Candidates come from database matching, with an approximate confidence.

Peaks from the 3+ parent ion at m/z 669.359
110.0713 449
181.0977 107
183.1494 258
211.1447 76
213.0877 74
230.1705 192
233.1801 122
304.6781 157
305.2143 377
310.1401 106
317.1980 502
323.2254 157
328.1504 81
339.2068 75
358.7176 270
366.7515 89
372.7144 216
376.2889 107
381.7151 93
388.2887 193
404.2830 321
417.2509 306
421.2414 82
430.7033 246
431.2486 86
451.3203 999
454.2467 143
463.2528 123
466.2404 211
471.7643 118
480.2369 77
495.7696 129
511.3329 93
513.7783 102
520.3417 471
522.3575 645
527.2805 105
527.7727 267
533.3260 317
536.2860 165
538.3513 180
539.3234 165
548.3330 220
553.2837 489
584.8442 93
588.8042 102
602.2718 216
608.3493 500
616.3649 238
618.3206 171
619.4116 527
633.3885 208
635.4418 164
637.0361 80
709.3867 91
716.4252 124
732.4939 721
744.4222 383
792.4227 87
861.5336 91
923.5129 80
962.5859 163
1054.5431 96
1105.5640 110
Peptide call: (tmtpro)-PHS(ph)PGVEDAPIAK(tmtpro)
P(correct): 99%
Could also be: nothing close
Molecular formula: C74[13C]14H143N18[15N]4O28P | Matched intensity: 42% | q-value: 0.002 | Residues the ladder does not order: P1-H2, S3-G5, E7-D8
Annotation: 110.07 -> immonium H, 304.68 -> b3-H3PO4 2+, 305.21 -> intact tag, 366.75 -> y4 2+, 381.72 -> b5-H3PO4 2+, 430.70 -> b5 2+, 431.25 -> b6-H3PO4 2+, 451.32 -> y1, 480.24 -> b6 2+, 495.77 -> b7-H3PO4 2+, 511.33 -> a2, 522.36 -> y2, 539.32 -> b2, 553.28 -> b8-H3PO4 2+, 588.80 -> b9-H3PO4 2+, 602.27 -> b8 2+, 608.35 -> b3-H3PO4, 635.44 -> y3, 732.49 -> y4, 1105.56 -> b8-H3PO4

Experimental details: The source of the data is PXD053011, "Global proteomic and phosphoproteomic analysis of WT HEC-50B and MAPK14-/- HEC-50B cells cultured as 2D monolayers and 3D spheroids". organism=Homo sapiens. Experimental condition: strain: HEC-50B; material: cells; time: 12 days culture; extract: phosphopeptides (Fe-NTA enrichment); mixed conditions: wild type and MAPK14 knockout, 2D monolayer and 3D spheroid; fraction: 4. Digestion enzyme: trypsin. Acquisition details: instrument Orbitrap Exploris 480, fragmentation HCD.